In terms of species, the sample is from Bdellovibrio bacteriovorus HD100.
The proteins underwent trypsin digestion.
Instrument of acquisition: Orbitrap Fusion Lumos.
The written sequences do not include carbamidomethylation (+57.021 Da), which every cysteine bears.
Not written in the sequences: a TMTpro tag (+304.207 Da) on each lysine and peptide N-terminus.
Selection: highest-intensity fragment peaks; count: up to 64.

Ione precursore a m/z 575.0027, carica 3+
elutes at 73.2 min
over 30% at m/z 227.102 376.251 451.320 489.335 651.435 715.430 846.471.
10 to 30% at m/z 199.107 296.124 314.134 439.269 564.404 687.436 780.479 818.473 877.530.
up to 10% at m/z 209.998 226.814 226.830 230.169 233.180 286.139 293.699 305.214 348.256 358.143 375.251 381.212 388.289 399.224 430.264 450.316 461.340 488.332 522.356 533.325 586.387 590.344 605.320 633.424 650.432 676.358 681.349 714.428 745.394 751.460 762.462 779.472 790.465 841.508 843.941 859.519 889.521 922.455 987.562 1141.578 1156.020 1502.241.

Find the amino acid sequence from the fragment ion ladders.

The neutral mass of the precursor (m/z 575.0027, 3+) is 1721.986 Da.

Stepping through the y ions from the C-terminus, beginning from water plus a proton (19.018):
y1 451.320: +432.302 = K(+304.21)
y2 564.404: +113.084 = L/I
y3 651.435: +87.031 = S
y4 780.479: +129.044 = E
y5 877.530: +97.051 = P
Gap between the last y ion and the whole peptide (MH+): 845.46 = an open gap

In the b series, reading runs from the N-terminus and begins at a proton (1.007):
b1 376.251: +375.244 = A with the terminal +304.21
b2 489.335: +113.084 = L/I
b3 586.387: +97.052 = P
b4 715.430: +129.043 = E
b5 846.471: +131.041 = M

The match is ALPEMPESLK (calculated mass 1721.988 Da). The mass differences alone cannot distinguish L from I.

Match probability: 99%
Matched peaks:
ion	m/z
internal-PE-28	199.107
internal-PE	227.102
internal-PES-18	296.124
intact tag	305.214
internal-PES	314.134
a1	348.256
internal-PEM	358.143
b1	376.251
y5-18^2+	430.264
y5^2+	439.269
y1	451.320
a2	461.340
b2	489.335
y2	564.404
b3	586.387
y3-18	633.424
y3	651.435
a4	687.436
b4	715.430
y4-18	762.462
y4	780.479
a5	818.473
b5	846.471
y5-18	859.519
y5	877.530
b8-18	1141.578